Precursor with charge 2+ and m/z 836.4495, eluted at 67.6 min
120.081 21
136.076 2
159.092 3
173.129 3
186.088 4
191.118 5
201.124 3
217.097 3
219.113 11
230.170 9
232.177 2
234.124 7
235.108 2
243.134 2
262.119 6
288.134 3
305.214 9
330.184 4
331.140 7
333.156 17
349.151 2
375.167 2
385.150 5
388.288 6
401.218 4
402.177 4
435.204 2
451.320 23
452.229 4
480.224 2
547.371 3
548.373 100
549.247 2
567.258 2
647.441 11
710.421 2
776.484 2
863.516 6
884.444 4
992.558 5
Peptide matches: {"FANFSIESEVPK[+304.2071]": 0.99}
Calculated mass: 1670.8840 Da
Intensity explained: 82%
Backbone bonds with an ion: 10 of 11
Measured neutral mass: 1670.884 Da
Marked peaks: 120.08 = Imm-F, 173.13 = int(SI-CO), 186.09 = int(AN), 191.12 = a2, 201.12 = int(SI), 217.10 = int(FS-H2O), 219.11 = b2, 234.12 = int(NF-CO), 235.11 = int(FS), 243.13 = int(IE), 262.12 = int(NF), 305.21 = intact tag, 331.14 = int(NFS-H2O), 333.16 = b3, 349.15 = int(NFS), 451.32 = y1, 452.23 = a4, 480.22 = b4, 548.37 = y2, 549.25 = b5-H2O, 567.26 = b5, 647.44 = y3, 776.48 = y4, 863.52 = y5, 992.56 = y6

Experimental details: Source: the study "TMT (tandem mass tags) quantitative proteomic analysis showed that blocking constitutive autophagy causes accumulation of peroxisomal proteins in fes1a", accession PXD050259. Source organism: Arabidopsis thaliana. Sample conditions: material: seedlings; medium: MS solid medium. The digest was prepared with trypsin. Instrument and fragmentation method: Q Exactive HF, HCD.